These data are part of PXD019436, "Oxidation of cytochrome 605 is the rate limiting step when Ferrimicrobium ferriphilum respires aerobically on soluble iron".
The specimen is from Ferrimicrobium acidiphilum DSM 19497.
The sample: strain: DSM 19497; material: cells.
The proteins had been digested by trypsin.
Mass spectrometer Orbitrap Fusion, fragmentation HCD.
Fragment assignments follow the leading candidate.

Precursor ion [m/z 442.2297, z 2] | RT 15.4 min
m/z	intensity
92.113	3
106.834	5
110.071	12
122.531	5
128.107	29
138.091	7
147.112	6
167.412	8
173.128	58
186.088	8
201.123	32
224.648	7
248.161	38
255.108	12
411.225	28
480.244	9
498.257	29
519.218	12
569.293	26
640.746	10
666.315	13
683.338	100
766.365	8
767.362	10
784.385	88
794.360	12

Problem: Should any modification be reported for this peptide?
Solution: Negative.

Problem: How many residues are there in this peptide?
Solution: 8 residues long.

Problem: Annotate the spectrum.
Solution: y1 147.112 | y2 248.161 | y3 411.225 | y4 498.257 | y5 569.293 | y6 683.338 | y7 784.385 | b2 201.123 | y4-H2O 480.244 | y6-NH3 666.315 | y7-H2O 766.365 | y7-NH3 767.362 | a2 173.128 | internal-NA 186.088

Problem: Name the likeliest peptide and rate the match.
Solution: VTNASYTK
Confidence: 0.99